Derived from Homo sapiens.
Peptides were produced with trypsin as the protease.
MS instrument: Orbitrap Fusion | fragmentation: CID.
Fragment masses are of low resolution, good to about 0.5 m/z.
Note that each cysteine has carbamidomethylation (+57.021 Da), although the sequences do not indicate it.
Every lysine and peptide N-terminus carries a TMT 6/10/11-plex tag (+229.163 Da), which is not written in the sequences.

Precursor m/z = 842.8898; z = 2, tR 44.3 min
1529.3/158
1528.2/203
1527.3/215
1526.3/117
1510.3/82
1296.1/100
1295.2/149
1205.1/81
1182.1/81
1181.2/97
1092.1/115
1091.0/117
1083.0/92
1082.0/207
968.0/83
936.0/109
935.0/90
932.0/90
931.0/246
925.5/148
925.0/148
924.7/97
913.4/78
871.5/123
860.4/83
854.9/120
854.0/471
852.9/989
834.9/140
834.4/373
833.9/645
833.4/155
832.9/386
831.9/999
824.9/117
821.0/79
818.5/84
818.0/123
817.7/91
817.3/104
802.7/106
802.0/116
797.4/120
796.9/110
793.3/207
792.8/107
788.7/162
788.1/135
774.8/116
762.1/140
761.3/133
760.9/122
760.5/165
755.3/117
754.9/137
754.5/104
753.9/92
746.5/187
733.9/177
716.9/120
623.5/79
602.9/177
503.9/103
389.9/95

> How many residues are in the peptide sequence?
Residue count: 12.

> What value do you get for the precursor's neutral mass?
Neutral mass = 2 × (m/z − 1.00728) = 1683.765 Da.

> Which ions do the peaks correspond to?
753.9 is y6, 852.9 is y7 +V, 968.0 is y8 +D, 1082.0 is y9 +N, 1181.2 is y10 +V, 1295.2 is y11 +N, 389.9 is b1 +C, 503.9 is b2 +N, 602.9 is b3 +V, 716.9 is b4 +N, 831.9 is b5 +D, 931.0 is b6 +V, 1091.0 is b7 +C, 1205.1 is b8 +N, 1510.3 is b11 +FAS, 833.9 is prec-H2O^2, 834.4 is prec-NH3^2, 832.9 is b5 M+1, 854.0 is y7 M+1, 932.0 is b6 M+1, 1083.0 is y9 M+1, 1182.1 is y10 M+1, 1296.1 is y11 M+1

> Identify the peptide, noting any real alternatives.
CNVNDVCNFASR, high

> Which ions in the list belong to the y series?
y6, y7, y8, y9, y10 and y11.